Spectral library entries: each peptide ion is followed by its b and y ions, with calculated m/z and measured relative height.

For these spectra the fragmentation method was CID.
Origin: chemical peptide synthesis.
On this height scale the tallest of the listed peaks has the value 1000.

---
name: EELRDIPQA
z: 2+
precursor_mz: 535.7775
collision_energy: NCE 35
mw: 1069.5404
m_z: [218.114, 315.166, 427.224, 428.250, 491.254, 528.278, 643.305, 699.378, 756.389, 812.462, 853.441]
i: [20, 1000, 60, 30, 560, 20, 20, 10, 730, 20, 20]
ann: ["y_2", "y_3", "b_7++", "y_4", "b_8++", "b_4", "b_5", "y_6", "b_6", "y_7", "b_7"]

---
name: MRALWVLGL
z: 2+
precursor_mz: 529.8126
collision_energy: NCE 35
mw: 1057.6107
m_z: [189.123, 288.149, 302.207, 359.186, 379.213, 401.276, 435.755, 464.265, 472.270, 587.355, 658.349, 700.439, 757.418, 771.476, 870.502, 927.577]
i: [350, 30, 380, 20, 40, 240, 390, 630, 270, 190, 330, 10, 790, 40, 1000, 210]
ann: ["y_2", "b_2", "y_3", "b_3", "b_6++", "y_4", "b_7++", "b_8++", "b_4", "y_5", "b_5", "y_6", "b_6", "y_7", "b_7", "y_8"]

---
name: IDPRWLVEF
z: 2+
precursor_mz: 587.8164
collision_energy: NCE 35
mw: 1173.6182
m_z: [166.086, 229.118, 295.129, 391.221, 394.197, 440.756, 473.761, 482.272, 505.277, 507.281, 531.274, 668.352, 693.361, 781.436, 849.462, 880.504, 946.515, 1009.547, 1061.542]
i: [20, 240, 150, 130, 110, 90, 1000, 60, 630, 20, 40, 40, 50, 410, 10, 680, 420, 210, 20]
ann: ["y_1", "b_2", "y_2", "b_6++", "y_3", "b_7++", "y_7++", "b_4", "b_8++", "y_4", "y_8++", "b_5", "y_5", "b_6", "y_6", "b_7", "y_7", "b_8", "y_8"]

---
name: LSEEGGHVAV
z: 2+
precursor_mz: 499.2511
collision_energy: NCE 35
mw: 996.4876
m_z: [189.123, 201.123, 288.192, 330.166, 355.659, 399.193, 405.193, 425.251, 440.712, 442.709, 459.209, 482.272, 516.230, 539.294, 668.336, 710.310, 797.379, 809.379, 880.416, 884.411]
i: [110, 200, 40, 230, 20, 110, 240, 90, 1000, 310, 200, 140, 20, 390, 670, 70, 510, 230, 320, 210]
ann: ["y_2", "b_2", "y_3", "b_3", "b_7++", "y_8++", "b_8++", "y_4", "b_9++", "y_9++", "b_4", "y_5", "b_5", "y_6", "y_7", "b_7", "y_8", "b_8", "b_9", "y_9"]